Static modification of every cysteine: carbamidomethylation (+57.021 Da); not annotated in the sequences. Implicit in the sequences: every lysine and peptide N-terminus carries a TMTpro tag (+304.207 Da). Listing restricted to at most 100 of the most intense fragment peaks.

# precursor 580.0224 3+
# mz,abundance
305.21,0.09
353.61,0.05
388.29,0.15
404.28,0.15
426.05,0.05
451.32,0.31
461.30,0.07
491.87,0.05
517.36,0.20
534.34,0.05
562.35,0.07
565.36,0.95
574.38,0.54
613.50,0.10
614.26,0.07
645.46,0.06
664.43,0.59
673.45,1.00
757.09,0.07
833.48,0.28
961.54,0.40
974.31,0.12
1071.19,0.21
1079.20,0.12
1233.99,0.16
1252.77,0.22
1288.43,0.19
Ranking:
#1 VIGVCQLVNK | 0.99
PTMs: only the fixed ones
Calculated monoisotopic mass: 1737.0468 Da
Error: -0.8 ppm
Share of listed intensity explained: 72%
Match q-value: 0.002
Protein: cGMP-specific 3',5'-cyclic phosphodiesterase (PDE5A, O76074)
Location: 464-473
What each peak is:
y1 +K: 451.32
y2 +N: 565.36
y3 +V: 664.43
b1 +V: 404.28
b2 +I: 517.36
b3 +G: 574.38
b4 +V: 673.45
b5 +C: 833.48
b6 +Q: 961.54
a4: 645.46
whole tag: 305.21

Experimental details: Sample from Homo sapiens. The sample: run type: fraction series; extract: whole proteome (no phospho-enrichment); tmt channels: vehicle (DMSO) or ALK inhibitor (AL1), monoculture or coculture with fibroblasts, 4 replicates each; fraction: 03. The proteins were cleaved with trypsin. Note that the instrument was Q Exactive.